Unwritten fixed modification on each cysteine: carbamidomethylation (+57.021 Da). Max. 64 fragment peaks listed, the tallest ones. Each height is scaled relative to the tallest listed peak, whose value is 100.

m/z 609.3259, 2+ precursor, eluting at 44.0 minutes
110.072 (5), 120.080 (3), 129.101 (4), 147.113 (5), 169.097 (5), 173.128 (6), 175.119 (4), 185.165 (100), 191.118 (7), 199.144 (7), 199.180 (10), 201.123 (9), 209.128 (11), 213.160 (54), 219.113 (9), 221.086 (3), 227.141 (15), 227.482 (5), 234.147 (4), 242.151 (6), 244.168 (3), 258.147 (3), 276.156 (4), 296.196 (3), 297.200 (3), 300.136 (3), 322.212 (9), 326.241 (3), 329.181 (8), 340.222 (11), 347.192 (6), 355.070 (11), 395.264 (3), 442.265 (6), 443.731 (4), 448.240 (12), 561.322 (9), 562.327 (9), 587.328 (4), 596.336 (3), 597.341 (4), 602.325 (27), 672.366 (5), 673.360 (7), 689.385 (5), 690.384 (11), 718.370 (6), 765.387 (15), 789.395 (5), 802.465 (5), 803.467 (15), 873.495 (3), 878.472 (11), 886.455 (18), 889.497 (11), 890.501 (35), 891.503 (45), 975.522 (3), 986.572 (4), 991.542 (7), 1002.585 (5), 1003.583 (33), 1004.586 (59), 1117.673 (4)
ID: AFLPAMIANNR
Confidence in the match: probable
Other possibilities: none in contention
Elemental formula: C54H88N16O14S; Precursor error: -1.2 ppm; Matched intensity: 8%; Bond coverage: 6 of 10; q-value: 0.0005; From protein: Short chain dehydrogenase/reductase family 16C member 5 (SDR16C5, A0A3Q1MMM9); Location: 171-181; Species: Bos taurus; Measured neutral mass: 1216.637 Da; Residues the ladder does not order: A1-F2, I7-N10
Peak assignments:
y1: 175.119
y5: 587.328
y6: 718.370
y7: 789.395
y8: 886.455
y8 2+: 443.731
b2: 219.113
a2: 191.118
immonium F: 120.080
Probably mixed in: VIISLQLTAEK (2+), giving y1 147.113, b2 213.160, y2 276.156, b3 326.241, y3 347.192, y4 448.240, y5 561.322, y6 689.385, y7 802.465, y8 889.497, y9 1002.585

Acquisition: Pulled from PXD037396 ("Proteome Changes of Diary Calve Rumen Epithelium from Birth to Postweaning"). Sample organism: Bos taurus. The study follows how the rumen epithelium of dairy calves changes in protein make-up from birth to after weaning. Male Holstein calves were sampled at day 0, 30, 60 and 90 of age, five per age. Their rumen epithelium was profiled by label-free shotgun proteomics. Recorded for this sample: strain: Holstein; material: rumen epithelium. Cleavage enzyme: trypsin. Mass spectrometer Q Exactive HF, fragmentation HCD.